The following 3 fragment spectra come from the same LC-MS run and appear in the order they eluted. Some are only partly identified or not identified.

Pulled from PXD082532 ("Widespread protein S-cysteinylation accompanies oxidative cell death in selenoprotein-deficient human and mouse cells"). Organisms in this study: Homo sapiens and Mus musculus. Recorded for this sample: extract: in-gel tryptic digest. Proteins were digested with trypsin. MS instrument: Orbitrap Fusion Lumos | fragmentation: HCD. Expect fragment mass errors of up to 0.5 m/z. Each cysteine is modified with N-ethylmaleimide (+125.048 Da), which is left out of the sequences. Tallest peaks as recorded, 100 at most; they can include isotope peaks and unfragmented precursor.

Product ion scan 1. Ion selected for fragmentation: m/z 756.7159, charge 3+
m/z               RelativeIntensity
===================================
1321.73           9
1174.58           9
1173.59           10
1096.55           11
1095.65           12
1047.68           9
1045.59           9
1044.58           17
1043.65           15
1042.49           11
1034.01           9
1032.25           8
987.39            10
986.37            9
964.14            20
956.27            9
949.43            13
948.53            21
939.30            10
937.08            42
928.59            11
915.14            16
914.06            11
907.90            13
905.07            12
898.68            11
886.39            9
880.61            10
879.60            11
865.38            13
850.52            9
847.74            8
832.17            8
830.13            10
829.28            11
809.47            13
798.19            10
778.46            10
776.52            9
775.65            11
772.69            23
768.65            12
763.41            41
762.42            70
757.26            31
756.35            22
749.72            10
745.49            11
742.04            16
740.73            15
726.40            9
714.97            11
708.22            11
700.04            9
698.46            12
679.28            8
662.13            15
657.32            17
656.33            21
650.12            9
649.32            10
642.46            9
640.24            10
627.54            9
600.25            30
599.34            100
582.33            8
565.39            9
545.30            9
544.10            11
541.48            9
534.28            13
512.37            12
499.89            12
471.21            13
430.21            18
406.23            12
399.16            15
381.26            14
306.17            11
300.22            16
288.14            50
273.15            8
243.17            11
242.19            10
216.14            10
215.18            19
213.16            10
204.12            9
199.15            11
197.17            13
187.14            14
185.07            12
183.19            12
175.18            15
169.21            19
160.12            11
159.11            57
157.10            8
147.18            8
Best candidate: [Acetyl]-LDQLKQEFEFWYPVDLR
Confidence: 80%
Competing matches: another sequence or form (prob. 20%)
Marked peaks: 175.18 y(1)+, 288.14 y(2)+, 599.34 y(5)+, 762.42 y(6)+, 948.53 y(7)+, 1095.65 y(8)+, 399.16 b(3)+, 512.37 b(4)+, 1044.58 b(8)+, 1173.59 b(9)+, 1047.68 b(16)++, 157.10 y(1)-H2O+, 582.33 y(5)-NH3+, 243.17 a(2)+, 159.11 imm. W, 600.25 y(5)+ isotope, 763.41 y(6)+ isotope, 949.43 y(7)+ isotope, 1045.59 b(8)+ isotope, 1174.58 b(9)+ isotope

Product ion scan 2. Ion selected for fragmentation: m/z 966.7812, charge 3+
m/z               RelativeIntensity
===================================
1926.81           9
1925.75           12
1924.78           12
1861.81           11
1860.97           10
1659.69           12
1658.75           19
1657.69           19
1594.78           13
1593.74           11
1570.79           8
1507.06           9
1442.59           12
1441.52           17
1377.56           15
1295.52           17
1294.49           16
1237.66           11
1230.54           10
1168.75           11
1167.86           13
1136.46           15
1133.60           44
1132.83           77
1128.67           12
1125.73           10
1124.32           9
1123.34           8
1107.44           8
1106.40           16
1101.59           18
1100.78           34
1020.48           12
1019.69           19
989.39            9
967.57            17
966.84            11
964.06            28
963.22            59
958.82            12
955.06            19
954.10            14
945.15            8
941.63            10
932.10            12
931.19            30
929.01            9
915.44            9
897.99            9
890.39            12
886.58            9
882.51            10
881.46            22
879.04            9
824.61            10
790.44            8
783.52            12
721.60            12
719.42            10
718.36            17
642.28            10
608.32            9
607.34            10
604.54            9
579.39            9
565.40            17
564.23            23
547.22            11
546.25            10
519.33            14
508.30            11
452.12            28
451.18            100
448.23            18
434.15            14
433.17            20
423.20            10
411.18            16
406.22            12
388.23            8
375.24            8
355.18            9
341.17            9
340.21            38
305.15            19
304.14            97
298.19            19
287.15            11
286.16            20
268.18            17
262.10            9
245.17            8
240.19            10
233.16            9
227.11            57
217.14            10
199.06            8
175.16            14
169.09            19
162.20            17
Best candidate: [Acetyl]-FNFLAPELPAVSEFSTSETM[Oxidation]GHSADR
Confidence: 70%
Competing matches: another sequence or form (prob. 30%)
Marked peaks: 175.16 y(1)+, 448.23 y(4)+, 642.28 y(6)+, 890.39 y(8)+, 1106.40 y(10)+, 1294.49 y(12)+, 1441.52 y(13)+, 721.60 y(13)++, 1570.79 y(14)+, 1657.69 y(15)+, 879.04 y(16)++, 1924.78 y(18)+, 963.22 y(18)++, 1019.69 y(19)++, 1132.83 y(21)++, 304.14 b(2)+, 451.18 b(3)+, 564.23 b(4)+, 954.10 y(18)-H2O++, 286.16 b(2)-H2O+, 433.17 b(3)-H2O+, 546.25 b(4)-H2O+, 162.20 a(1)+, 423.20 a(3)+, 607.34 a(5)+, 452.12 b(3)+ isotope, 1107.44 y(10)+ isotope, 1442.59 y(13)+ isotope, 1658.75 y(15)+ isotope, 1925.75 y(18)+ isotope

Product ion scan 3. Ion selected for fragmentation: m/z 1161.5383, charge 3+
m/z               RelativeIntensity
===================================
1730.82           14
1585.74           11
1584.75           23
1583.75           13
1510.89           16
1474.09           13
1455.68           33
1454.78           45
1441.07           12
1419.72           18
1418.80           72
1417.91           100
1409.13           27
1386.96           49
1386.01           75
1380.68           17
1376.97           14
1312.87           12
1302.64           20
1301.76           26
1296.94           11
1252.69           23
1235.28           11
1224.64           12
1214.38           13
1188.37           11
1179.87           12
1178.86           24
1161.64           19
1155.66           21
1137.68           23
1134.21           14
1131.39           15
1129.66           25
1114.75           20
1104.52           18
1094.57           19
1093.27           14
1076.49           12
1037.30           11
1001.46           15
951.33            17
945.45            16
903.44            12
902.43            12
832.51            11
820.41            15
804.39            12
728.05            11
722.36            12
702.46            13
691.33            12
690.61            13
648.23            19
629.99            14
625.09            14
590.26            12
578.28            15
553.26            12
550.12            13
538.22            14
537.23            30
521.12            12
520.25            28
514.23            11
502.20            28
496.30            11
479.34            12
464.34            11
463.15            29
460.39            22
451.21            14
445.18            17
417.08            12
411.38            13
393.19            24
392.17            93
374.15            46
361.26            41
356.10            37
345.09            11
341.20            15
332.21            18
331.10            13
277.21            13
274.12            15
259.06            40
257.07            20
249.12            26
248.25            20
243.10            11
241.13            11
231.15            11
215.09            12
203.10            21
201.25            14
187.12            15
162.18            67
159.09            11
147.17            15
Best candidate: [Carbamyl]-FSDAGQPM[Oxidation]SFVLEFHFEPNEYFTNEVLTK
Confidence: 85%
Competing matches: another sequence or form (prob. 15%)
Marked peaks: 147.17 y(1)+, 248.25 y(2)+, 361.26 y(3)+, 460.39 y(4)+, 804.39 y(7)+, 1114.75 y(9)+, 1454.78 y(12)+, 728.05 y(12)++, 1583.75 y(13)+, 1730.82 y(14)+, 1178.86 y(19)++, 1417.91 y(23)++, 231.15 y(2)-NH3+ or y(4)++, 1155.66 p-H2O+++, 1455.68 y(12)+ isotope